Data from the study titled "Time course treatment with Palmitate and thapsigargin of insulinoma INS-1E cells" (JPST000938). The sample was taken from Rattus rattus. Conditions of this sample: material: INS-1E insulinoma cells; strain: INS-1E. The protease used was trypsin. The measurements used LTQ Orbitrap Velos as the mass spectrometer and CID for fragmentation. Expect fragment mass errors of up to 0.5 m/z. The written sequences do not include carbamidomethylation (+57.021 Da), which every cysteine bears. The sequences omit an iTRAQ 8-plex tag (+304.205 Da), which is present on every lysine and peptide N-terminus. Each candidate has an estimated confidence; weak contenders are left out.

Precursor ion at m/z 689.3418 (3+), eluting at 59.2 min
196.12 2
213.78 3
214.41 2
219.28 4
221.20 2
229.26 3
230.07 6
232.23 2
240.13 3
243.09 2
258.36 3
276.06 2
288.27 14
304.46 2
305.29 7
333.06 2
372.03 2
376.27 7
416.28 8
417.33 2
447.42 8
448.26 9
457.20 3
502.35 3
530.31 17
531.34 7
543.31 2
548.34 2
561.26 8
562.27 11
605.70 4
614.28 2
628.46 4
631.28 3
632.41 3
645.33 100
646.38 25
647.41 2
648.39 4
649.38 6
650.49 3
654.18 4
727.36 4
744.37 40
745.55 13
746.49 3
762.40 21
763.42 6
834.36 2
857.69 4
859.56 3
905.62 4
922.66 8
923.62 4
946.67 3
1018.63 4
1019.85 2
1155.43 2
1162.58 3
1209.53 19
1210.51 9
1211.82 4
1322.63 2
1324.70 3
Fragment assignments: [(288.27, "y2"), (416.28, "y3"), (530.31, "y4"), (645.33, "y5"), (744.37, "y6"), (376.27, "b1"), (447.42, "b2"), (562.27, "b3"), (649.38, "b4"), (762.40, "b5"), (922.66, "b6"), (1209.53, "b9"), (1322.63, "b10"), (946.67, "b15^2+"), (727.36, "y6-NH3"), (631.28, "b4-H2O"), (417.33, "y3 iso1"), (531.34, "y4 iso1"), (646.38, "y5 iso1"), (650.49, "b4 iso1"), (745.55, "y6 iso1"), (763.42, "b5 iso1"), (923.62, "b6 iso1"), (1210.51, "b9 iso1")]
Putative peptide: AADSICDGDLVDNQIR (prob. 0.99)
Mods: only the fixed ones
Elemental formula: C77[13C]7H140N25[15N]O32S
Monoisotopic mass: 2065.0053 Da
Precursor mass error: -0.8 ppm
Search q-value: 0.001